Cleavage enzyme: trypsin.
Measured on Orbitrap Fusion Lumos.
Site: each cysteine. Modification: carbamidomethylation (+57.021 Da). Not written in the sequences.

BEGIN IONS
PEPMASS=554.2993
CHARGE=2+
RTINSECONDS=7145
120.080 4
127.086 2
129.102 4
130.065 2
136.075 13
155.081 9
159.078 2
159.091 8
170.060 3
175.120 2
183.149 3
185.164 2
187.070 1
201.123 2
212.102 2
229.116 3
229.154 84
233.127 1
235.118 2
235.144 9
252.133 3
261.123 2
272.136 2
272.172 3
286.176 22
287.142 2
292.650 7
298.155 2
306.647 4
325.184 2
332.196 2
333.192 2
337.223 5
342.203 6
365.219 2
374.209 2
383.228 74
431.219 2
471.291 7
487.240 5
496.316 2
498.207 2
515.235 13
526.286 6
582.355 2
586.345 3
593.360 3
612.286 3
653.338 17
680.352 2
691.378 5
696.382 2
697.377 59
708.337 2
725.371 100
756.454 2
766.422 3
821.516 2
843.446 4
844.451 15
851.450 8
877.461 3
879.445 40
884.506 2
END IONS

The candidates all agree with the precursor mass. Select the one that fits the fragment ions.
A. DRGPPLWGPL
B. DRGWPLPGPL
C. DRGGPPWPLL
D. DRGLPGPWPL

Candidate B: DRGWPLPGPL.

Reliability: very high, 99%
Labelled peaks: 127.09 = PG-CO internal | 155.08 = PG internal | 159.09 = immonium W | 229.15 = y2 | 252.13 = PGP internal | 272.14 = b2 | 286.18 = y3 | 306.65 = b5++ | 365.22 = y4-H2O | 383.23 = y4 | 431.22 = b8-H2O++ | 487.24 = a4 | 496.32 = y5 | 498.21 = b4-NH3 | 515.24 = b4 | 593.36 = y6 | 612.29 = b5 | 697.38 = a6 | 725.37 = b6 | 851.45 = a8 | 879.45 = b8